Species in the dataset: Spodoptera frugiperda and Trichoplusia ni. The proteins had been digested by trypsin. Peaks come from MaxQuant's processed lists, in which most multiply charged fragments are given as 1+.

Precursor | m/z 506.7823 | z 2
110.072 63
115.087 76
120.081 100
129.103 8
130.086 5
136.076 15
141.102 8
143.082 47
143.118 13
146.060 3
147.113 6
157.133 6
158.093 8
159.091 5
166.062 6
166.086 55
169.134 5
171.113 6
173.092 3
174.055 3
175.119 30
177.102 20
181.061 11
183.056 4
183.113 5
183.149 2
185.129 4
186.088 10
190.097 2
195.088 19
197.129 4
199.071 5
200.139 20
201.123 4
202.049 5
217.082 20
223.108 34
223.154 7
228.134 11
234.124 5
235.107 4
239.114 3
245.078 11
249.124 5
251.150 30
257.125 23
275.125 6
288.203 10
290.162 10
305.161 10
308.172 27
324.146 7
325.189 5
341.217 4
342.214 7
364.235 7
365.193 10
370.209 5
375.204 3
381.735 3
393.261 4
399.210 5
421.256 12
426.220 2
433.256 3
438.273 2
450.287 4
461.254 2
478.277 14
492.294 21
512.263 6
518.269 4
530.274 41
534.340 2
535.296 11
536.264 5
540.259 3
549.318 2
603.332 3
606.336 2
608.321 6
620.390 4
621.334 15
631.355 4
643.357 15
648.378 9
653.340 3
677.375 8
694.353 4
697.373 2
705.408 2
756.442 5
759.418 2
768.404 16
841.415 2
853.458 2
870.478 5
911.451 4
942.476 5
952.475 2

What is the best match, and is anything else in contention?
AANILHGLGF
Probability correct: 99%

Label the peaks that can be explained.
ion	m/z
immonium F	120.08
a2	115.09
immonium H	110.07
y1	166.09
b2	143.08
y5	530.27
y2	223.11
internal LH	251.15
internal LHG	308.17
b3	257.13
internal NI-28	200.14
internal HG	195.09
y6	643.36
internal NILH	478.28
internal GL-28	143.12
internal ILHG	421.26
internal NI	228.13
internal AN	186.09
internal HGLG	365.19
b7	677.38
internal AN-28	158.09
a4	342.21
internal LH-28	223.15
internal ILH	364.24
internal GL	171.11
y8	870.48
b4	370.21
y7	756.44
internal NIL	341.22
b3-18	239.11
y4-18	375.20
y8-17	853.46

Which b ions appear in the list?
b2, b3, b4 and b7.

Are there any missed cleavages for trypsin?
Missed sites: 0.